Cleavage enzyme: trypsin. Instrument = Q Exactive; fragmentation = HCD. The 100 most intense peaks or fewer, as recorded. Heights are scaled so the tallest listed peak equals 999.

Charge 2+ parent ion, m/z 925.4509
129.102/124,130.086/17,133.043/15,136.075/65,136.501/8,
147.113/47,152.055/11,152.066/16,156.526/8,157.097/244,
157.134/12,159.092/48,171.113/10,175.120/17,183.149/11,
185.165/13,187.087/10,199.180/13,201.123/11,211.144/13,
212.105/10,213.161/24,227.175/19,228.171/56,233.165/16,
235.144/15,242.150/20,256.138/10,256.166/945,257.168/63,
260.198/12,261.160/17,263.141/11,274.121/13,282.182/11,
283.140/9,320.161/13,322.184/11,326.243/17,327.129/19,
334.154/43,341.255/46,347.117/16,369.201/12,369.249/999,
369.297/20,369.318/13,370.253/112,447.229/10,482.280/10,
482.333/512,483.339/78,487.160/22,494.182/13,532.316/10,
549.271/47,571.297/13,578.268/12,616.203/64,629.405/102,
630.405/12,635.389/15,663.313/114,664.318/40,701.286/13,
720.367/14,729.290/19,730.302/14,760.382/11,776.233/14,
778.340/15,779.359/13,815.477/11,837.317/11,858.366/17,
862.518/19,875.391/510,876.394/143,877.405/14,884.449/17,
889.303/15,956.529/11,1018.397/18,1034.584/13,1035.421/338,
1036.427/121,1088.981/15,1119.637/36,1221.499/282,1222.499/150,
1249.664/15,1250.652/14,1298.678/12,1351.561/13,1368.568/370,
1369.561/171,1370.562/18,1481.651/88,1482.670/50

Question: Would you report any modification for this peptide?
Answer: Yes, the peptide bears carbamylation on the N-terminus, carbamidomethylation on C7 and carbamidomethylation on C11.

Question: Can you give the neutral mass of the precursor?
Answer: Subtract 1.00728 from the m/z and multiply the result by 2: 1848.887 Da.

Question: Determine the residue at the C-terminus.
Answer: Lysine [K].

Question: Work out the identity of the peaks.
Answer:
- 147.113: y1 +K
- 260.198: y2 +I
- 549.271: y4 +C[+57.0215]E
- 663.313: y5 +N
- 778.340: y6 +D
- 875.391: y7 +P
- 1035.421: y8 +C[+57.0215]
- 1221.499: y9 +W
- 1368.568: y10 +F
- 1481.651: y11 +I
- 157.097: b1 +[+43.0058]-L
- 256.166: b2 +V
- 369.249: b3 +L
- 482.333: b4 +I
- 629.405: b5 +F
- 815.477: b6 +W
- 130.086: y1-NH3
- 858.366: y7-NH3
- 1018.397: y8-NH3
- 129.102: a1
- 228.171: a2
- 341.255: a3
- 185.165: VL-CO internal
- 199.180: LI-CO internal
- 213.161: VL internal
- 227.175: LI internal
- 233.165: IF-CO internal
- 261.160: IF internal
- 326.243: VLI internal
- 327.129: PDN internal
- 334.154: FW internal
- 347.117: WC[+57.0215] internal
- 487.160: C[+57.0215]PDN internal
- 494.182: FWC[+57.0215] internal
- 616.203: PDNC[+57.0215]E internal
- 729.290: PDNC[+57.0215]EI internal
- 133.043: C(cam) immonium
- 159.092: W immonium
- 257.168: b2 isotope
- 370.253: b3 isotope
- 483.339: b4 isotope
- 630.405: b5 isotope
- 664.318: y5 isotope
- 876.394: y7 isotope
- 1036.427: y8 isotope
- 1222.499: y9 isotope
- 1369.561: y10 isotope
- 1370.562: y10 2nd isotope

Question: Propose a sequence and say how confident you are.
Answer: [+43.0058]-LVLIFWC[+57.0215]PDNC[+57.0215]EIK (probable, 90%)

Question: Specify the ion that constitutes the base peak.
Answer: The peak at m/z 369.249 is b3: the first 3 residues (LVL), charge 1+.

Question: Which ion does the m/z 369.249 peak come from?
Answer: Peak at m/z 369.249, assigned b3: the first 3 residues (LVL), charge 1+.

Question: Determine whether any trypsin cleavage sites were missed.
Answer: Count: 0.